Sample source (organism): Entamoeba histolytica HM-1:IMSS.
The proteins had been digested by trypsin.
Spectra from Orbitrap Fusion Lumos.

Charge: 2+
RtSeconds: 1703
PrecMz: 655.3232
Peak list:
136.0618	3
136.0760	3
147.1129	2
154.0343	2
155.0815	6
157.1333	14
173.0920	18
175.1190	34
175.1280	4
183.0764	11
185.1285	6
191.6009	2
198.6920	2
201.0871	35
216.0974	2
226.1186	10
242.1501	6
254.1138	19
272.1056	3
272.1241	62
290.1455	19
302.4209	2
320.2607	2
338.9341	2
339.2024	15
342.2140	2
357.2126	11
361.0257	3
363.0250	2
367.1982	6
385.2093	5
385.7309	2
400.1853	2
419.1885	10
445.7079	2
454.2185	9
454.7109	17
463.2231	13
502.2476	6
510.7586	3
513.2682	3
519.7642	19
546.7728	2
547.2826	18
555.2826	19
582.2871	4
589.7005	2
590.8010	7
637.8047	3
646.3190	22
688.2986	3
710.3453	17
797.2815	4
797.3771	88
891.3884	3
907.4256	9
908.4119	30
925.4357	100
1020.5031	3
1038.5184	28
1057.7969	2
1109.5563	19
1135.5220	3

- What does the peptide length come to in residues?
  A total of 11 residues.

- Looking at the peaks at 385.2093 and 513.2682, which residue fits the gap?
  With a residue mass of 128.0586, glutamine (Q) matches the gap of 128.0589.

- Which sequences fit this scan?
  EAAIQSYKEDR (0.99)

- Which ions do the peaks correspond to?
  136.0760  imm(Y)
157.1333  int(AI-28)
173.0920  a2
175.1190  y1
183.0764  b2-18
185.1285  int(AI)
201.0871  b2
216.0974  int(QS)
242.1501  int(IQ)
254.1138  b3-18
272.1241  b3
290.1455  y2
357.2126  a4
367.1982  b4-18
385.2093  b4
419.1885  y3
454.2185  y7-18(2+)
454.7109  y7-17(2+)
463.2231  y7(2+)
510.7586  b9(2+)
513.2682  b5
519.7642  y8(2+)
546.7728  y9-17(2+)
547.2826  y4
555.2826  y9(2+)
582.2871  b6-18
590.8010  y10(2+)
646.3190  precursor-18(2+)
710.3453  y5
797.3771  y6
907.4256  y7-18
908.4119  y7-17
925.4357  y7
1020.5031  b9
1038.5184  y8
1109.5563  y9
1135.5220  b10